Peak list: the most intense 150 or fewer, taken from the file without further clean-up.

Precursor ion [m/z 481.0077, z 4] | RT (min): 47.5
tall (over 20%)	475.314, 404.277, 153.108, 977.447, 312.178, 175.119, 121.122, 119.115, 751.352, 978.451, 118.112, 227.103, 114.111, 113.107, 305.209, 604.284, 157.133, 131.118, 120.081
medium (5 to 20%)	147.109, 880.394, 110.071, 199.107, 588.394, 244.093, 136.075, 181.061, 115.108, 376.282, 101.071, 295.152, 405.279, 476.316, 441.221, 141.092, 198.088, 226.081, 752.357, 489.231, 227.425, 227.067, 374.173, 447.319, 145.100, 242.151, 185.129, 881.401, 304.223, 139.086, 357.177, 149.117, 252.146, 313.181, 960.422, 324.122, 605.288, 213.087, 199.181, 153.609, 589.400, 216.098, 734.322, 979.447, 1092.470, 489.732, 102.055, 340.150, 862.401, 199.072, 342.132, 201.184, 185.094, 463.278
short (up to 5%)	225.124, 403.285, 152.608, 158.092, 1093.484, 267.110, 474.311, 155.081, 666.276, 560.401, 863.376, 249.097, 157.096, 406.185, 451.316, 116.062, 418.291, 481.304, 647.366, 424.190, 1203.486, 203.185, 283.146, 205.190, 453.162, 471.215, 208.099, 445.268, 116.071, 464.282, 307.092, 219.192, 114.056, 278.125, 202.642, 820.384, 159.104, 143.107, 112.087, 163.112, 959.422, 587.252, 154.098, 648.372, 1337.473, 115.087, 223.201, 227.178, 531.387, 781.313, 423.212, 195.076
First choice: (itraq8)-VAILQDPEFYEHR - confident, 99%
Monoisotopic mass: 1920.0048 Da | Precursor mass error: -1.6 ppm | Explained intensity: 67% | Backbone bonds with an ion: 10 of 12 | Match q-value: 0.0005 | Residues whose order the peaks leave open: I3-Q5
Assigned peaks:
- b2, 475.31
- b1, 404.28
- y7, 977.45
- y2, 312.18
- y1, 175.12
- reporter ion, 121.12
- reporter ion, 119.12
- y5, 751.35
- y7 13C, 978.45
- reporter ion, 118.11
- int(PE), 227.10
- reporter ion, 114.11
- reporter ion, 113.11
- y4, 604.28
- int(AI-CO), 157.13
- y6, 880.39
- imm(H), 110.07
- int(PE-CO), 199.11
- int(QD), 244.09
- imm(Y), 136.08
- reporter ion, 115.11
- a1, 376.28
- imm(Q), 101.07
- y2-NH3, 295.15
- b1 13C, 405.28
- b2 13C, 476.32
- y3, 441.22
- y5 13C, 752.36
- y7^2, 489.23
- int(PEF), 374.17
- a2, 447.32
- int(LQ), 242.15
- int(AI), 185.13
- y6 13C, 881.40
- int(LQD), 357.18
- y2 13C, 313.18
- y7-NH3, 960.42
- int(DPE-H2O), 324.12
- y4 13C, 605.29
- int(DP), 213.09
- int(QD-CO), 216.10
- y5-NH3, 734.32
- y7 13C2, 979.45
- y8, 1092.47
- y7^2 13C, 489.73
- imm(E), 102.06
- int(DPE), 342.13
- int(DP-CO), 185.09
- y1-NH3, 158.09
- int(EH), 267.11
- int(PEFYE), 666.28
- int(EH-H2O), 249.10
- y3-NH3, 424.19
- imm(R-NH3), 112.09
- y4-NH3, 587.25
- y3-H2O, 423.21

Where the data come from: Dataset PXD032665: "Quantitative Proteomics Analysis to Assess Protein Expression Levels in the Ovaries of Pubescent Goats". Sample from Capra hircus. Experimental condition: strain: Anhui white goat; material: ovary; itraq mix: prepubertal and pubertal ovaries. The proteins underwent trypsin digestion. The peptides were measured on Q Exactive HF.